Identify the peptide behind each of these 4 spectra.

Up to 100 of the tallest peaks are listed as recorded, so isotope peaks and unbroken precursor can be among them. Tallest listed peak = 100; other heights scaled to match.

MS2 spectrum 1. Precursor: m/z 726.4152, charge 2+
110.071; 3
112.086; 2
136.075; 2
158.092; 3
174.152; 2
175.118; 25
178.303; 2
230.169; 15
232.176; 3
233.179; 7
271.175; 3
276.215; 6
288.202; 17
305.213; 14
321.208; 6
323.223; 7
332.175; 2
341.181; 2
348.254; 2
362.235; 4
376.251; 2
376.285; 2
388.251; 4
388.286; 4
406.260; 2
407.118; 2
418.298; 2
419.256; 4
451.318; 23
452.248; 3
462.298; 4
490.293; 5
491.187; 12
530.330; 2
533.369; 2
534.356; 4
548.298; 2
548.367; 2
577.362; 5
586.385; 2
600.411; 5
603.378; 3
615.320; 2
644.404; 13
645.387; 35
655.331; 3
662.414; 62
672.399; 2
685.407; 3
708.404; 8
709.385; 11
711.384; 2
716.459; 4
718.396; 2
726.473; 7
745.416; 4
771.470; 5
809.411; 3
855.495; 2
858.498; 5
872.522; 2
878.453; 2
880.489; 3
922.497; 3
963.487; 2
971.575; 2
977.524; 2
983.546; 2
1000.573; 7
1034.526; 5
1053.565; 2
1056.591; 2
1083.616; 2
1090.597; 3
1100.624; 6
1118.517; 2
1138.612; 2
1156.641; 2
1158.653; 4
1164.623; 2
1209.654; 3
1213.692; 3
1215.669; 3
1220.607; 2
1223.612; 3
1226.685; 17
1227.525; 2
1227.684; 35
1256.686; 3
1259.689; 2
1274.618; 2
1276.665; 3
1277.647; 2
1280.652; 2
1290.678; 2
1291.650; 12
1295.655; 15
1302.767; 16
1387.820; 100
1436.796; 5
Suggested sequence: [+304.2071]-M[+15.9949]QTQLLELR
Probability correct: 0.90
Monoisotopic mass: 1450.8138 Da | Bonds covered: 7 of 8 | Protein's organism: Mus musculus | Residues the ladder does not order: L6-E7
Matched peaks:
immonium R-NH3 112.086
y1-NH3 158.092
y1 175.118
y2-NH3 271.175
y2 288.202
whole tag 305.213
b1 452.248
y4 530.330
b4-CH4SO 745.416
y6 771.470
b4 809.411
y7-NH3 855.495
b5-CH4SO 858.498
y7 872.522
b5 922.497
b6-CH4SO 971.575
y8-NH3 983.546
y8 1000.573
b7-CH4SO 1100.624
b7 1164.623
b8-H2O 1259.689

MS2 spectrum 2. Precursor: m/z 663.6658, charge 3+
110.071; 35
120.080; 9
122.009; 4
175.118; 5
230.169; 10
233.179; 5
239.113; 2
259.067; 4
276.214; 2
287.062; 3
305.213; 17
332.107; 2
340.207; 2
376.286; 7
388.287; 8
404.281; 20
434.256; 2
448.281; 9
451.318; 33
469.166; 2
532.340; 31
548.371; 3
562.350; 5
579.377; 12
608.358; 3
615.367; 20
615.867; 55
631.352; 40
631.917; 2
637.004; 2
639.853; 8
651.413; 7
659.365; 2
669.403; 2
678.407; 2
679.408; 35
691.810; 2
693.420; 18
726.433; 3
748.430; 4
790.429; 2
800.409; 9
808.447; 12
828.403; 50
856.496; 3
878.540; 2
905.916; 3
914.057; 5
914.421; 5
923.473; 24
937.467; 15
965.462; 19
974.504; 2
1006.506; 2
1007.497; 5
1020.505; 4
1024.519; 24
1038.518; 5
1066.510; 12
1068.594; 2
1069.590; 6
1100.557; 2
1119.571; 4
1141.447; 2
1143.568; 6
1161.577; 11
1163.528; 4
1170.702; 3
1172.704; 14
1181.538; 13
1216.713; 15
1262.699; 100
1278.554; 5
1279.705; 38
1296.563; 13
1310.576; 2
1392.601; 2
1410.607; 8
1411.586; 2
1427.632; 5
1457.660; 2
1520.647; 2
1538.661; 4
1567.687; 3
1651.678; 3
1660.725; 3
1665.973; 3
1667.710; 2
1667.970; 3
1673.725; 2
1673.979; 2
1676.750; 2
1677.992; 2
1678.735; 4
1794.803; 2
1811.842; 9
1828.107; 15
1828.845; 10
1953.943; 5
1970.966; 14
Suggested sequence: [+304.2071]-VQFC[+45.9877]HTDDNQK[+304.2071]
Probability correct: 0.90
Protein's organism: Mus musculus
Matched peaks:
immonium H 110.071
immonium F 120.080
int HT 239.113
int C[+45.9877]H-CO 259.067
int C[+45.9877]H 287.062
whole tag 305.213
int TDD 332.107
a1 376.286
b1 404.281
y1 451.318
int HTDD 469.166
b2 532.340
y2-NH3 562.350
y2 579.377
a3 651.413
b3 679.408
y3 693.420
y4-H2O 790.429
a4 800.409
y4 808.447
b4 828.403
y5 923.473
a5 937.467
b5 965.462
y6-H2O 1006.506
y6-NH3 1007.497
y6 1024.519
a6 1038.518
b6 1066.510
y7-H2O 1143.568
y7 1161.577
b7-H2O 1163.528
b7 1181.538
b8-H2O 1278.554
b8 1296.563
y8 1310.576
b9-H2O 1392.601
b9 1410.607
b10-H2O 1520.647
b10 1538.661
y10-H2O 1567.687

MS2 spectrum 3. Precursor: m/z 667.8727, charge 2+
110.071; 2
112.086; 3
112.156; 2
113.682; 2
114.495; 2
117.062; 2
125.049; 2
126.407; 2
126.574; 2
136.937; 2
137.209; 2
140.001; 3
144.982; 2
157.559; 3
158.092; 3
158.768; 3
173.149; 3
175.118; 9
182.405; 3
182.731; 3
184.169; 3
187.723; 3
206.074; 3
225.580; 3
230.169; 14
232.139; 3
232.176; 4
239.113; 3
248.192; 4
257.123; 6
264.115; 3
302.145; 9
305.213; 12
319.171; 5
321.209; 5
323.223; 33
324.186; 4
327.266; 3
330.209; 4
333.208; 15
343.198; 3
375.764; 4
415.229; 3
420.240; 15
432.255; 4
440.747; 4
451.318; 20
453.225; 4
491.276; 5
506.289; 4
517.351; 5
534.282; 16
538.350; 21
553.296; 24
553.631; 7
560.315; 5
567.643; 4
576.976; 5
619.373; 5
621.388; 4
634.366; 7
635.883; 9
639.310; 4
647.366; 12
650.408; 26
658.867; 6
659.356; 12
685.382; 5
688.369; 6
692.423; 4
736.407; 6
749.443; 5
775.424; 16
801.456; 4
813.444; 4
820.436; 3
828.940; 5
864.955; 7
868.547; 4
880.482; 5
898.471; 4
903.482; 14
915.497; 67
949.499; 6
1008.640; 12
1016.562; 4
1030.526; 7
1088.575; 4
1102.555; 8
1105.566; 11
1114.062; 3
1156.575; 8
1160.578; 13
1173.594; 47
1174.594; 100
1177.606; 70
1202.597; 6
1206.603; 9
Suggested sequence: [+304.2071]-DNLQQISGR
Probability correct: 0.99
Monoisotopic mass: 1333.7275 Da | Bonds covered: 8 of 8 | Protein's organism: Mus musculus | Residues the ladder does not order: none
Matched peaks:
immonium R-NH3 112.086
y1-NH3 158.092
y1 175.118
y2 232.139
y3-NH3 302.145
whole tag 305.213
y3 319.171
y4-NH3 415.229
b1 420.240
y4 432.255
a2 506.289
b2 534.282
y5 560.315
a3 619.373
b3 647.366
precursor-H2O++ 658.867
precursor-NH3++ 659.356
y6 688.369
b4 775.424
y7 801.456
y8-NH3 898.471
b5 903.482
y8 915.497
b6 1016.562

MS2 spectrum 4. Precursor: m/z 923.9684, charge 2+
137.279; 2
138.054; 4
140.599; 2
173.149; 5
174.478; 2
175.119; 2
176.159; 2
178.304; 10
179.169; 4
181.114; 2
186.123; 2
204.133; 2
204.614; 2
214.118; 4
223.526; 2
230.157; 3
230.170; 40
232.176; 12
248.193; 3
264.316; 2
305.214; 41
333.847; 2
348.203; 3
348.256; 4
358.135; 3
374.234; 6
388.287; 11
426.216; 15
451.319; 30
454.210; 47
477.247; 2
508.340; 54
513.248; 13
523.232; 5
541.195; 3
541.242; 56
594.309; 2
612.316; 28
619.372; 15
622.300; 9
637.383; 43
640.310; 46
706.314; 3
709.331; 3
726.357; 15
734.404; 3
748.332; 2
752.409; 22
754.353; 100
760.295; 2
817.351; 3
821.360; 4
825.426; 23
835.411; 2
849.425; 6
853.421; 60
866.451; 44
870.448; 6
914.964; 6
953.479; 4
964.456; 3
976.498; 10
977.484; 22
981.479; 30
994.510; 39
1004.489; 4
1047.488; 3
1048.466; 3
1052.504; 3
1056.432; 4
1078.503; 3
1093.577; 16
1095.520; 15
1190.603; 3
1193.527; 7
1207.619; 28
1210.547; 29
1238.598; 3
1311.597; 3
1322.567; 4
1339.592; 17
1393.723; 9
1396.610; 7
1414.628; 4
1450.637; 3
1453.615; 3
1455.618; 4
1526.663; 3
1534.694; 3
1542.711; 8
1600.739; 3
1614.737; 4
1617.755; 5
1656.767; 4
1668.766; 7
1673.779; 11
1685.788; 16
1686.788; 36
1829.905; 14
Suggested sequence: [+304.2071]-C[+45.9877]SVNVQNDEGK[+304.2071]
Probability correct: 0.90
Protein's organism: Mus musculus
Matched peaks:
int VN-CO 186.123
int VN 214.118
whole tag 305.214
int QND 358.135
a1 426.216
y1 451.319
b1 454.210
y2 508.340
a2 513.248
b2-H2O 523.232
b2 541.242
a3 612.316
y3-H2O 619.372
b3-H2O 622.300
y3 637.383
b3 640.310
a4 726.357
y4-H2O 734.404
y4 752.409
b4 754.353
a5 825.426
b5-H2O 835.411
y5-NH3 849.425
b5 853.421
y5 866.451
precursor-H2O++ 914.964
a6 953.479
b6-NH3 964.456
y6-H2O 976.498
y6-NH3 977.484
b6 981.479
y6 994.510
b7-NH3 1078.503
y7 1093.577
b7 1095.520
y8-NH3 1190.603
b8-NH3 1193.527
y8 1207.619
b8 1210.547
a9 1311.597
b9-NH3 1322.567
b9 1339.592
y10 1393.723
b10 1396.610

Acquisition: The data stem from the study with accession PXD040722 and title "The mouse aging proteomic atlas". The sample was taken from Mus musculus. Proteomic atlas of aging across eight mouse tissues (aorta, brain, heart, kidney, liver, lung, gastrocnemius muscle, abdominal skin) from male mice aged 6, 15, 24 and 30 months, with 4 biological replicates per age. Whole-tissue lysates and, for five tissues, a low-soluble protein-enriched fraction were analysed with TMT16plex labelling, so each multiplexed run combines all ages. Protease: trypsin. Spectra from Orbitrap Fusion Lumos.